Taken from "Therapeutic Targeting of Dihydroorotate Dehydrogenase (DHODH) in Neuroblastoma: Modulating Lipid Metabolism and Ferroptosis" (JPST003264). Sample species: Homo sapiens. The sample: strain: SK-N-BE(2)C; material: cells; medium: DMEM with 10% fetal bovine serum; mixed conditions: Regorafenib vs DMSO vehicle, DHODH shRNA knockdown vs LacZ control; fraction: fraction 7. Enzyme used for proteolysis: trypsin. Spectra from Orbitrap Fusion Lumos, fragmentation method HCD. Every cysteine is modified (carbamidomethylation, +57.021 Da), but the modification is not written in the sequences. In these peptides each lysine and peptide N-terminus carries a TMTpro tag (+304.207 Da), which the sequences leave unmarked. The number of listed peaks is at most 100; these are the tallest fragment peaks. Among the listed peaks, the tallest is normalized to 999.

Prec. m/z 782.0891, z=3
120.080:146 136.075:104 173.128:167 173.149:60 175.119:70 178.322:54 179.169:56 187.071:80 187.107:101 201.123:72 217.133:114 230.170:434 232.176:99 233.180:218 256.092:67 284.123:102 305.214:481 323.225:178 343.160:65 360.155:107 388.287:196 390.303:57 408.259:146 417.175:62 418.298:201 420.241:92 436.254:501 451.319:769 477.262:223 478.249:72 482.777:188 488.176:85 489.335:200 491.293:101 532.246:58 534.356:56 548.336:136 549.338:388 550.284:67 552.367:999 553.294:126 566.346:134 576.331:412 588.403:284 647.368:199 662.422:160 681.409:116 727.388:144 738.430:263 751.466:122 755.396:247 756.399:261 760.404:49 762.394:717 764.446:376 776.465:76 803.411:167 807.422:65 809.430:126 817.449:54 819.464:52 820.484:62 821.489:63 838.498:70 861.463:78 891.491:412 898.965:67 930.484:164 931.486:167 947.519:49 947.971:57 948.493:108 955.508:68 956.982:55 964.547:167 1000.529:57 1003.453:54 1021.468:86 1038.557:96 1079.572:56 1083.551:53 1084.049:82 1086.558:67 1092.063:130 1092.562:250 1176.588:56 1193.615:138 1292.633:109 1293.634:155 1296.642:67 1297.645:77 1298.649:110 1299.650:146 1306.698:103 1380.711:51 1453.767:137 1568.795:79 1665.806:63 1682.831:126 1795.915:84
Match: MLLNDFLNDQNRDK (prob. 0.99)
Formula: C89[13C]14H168N24[15N]4O31S | Calculated monoisotopic mass: 2343.2502 Da | Precursor mass error: -2.0 ppm | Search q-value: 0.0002 | Source protein: Hydroxymethylglutaryl-CoA synthase, cytoplasmic (HMGCS1, Q01581) | Location: 278-291 | Species: Homo sapiens | Order not fixed by the main ion series: Q10-R12
Interpreted peaks:
Imm-F	120.08
intact tag	305.21
internal-LND	343.16
a1	408.26
b1	436.25
y1	451.32
y5(2+)	482.78
y2-H2O	548.34
b2	549.34
y2	566.35
b3	662.42
y9(2+)	727.39
b4	776.47
y4-NH3	819.46
b5	891.49
y5-NH3	947.52
y5	964.55
b6	1038.56
y6	1079.57
y7-NH3	1176.59
y7	1193.62
y8	1306.70
b9	1380.71
y9	1453.77
y10	1568.80
y11-NH3	1665.81
y11	1682.83
y12	1795.92